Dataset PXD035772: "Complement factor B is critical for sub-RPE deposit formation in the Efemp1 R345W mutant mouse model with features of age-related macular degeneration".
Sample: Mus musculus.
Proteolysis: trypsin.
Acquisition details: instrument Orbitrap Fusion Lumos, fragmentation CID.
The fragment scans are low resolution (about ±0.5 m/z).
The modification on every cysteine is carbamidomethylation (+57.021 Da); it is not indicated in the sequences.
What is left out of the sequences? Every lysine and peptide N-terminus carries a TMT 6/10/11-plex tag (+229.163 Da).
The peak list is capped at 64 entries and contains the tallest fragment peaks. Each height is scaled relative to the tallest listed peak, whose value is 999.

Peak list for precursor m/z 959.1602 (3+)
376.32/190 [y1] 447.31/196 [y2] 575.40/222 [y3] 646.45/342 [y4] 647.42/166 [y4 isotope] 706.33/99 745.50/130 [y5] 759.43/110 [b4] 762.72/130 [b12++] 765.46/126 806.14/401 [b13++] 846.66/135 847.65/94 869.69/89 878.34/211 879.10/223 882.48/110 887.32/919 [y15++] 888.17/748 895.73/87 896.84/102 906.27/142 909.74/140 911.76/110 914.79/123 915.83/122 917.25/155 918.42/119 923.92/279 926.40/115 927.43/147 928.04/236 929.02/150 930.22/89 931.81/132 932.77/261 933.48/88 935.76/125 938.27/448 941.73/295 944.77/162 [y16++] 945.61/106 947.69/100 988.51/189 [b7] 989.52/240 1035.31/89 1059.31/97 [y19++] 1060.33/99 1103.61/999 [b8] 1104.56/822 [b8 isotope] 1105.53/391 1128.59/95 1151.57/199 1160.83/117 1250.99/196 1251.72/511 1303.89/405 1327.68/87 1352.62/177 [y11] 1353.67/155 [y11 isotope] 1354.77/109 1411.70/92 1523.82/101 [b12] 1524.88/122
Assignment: QCQISAADPPLLSNDSGM[+15.9949]VAQAK 0.99
Modified residues: oxidation on M18
Molecular formula: C115[13C]8H205N31[15N]2O41S2
Monoisotopic mass: 2874.4621 Da
Intensity explained: 40%
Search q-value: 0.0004